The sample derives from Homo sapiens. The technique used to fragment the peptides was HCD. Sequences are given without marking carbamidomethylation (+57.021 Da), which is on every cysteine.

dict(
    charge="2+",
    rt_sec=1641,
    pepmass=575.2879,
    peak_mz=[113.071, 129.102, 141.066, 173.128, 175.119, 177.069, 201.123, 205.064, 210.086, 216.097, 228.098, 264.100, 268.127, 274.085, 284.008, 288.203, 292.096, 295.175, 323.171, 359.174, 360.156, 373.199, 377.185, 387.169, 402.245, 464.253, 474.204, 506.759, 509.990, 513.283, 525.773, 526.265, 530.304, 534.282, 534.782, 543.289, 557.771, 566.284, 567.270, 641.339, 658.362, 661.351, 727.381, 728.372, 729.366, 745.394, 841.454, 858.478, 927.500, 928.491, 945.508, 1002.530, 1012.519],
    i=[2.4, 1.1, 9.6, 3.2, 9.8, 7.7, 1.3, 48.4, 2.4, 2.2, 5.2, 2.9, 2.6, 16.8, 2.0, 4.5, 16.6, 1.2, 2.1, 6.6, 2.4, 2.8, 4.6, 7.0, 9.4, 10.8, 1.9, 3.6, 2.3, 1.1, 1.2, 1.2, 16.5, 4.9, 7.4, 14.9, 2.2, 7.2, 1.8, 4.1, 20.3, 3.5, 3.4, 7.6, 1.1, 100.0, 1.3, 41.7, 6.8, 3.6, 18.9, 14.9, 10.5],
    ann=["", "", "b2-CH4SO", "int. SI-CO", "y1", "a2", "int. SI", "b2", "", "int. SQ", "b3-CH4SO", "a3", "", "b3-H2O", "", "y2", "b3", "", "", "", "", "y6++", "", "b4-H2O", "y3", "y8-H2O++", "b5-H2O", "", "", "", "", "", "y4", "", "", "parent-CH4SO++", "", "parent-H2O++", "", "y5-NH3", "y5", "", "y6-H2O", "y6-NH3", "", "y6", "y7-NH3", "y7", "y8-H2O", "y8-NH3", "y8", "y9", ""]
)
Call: M[Oxidation]GSISQQNIR
ID confidence: confident
PTMs: oxidation on M1; Molecular formula: C45H80N16O17S; Calculated mass: 1148.5608 Da; Error: +0.4 ppm; Explained intensity: 86%; Bonds covered: 9 of 9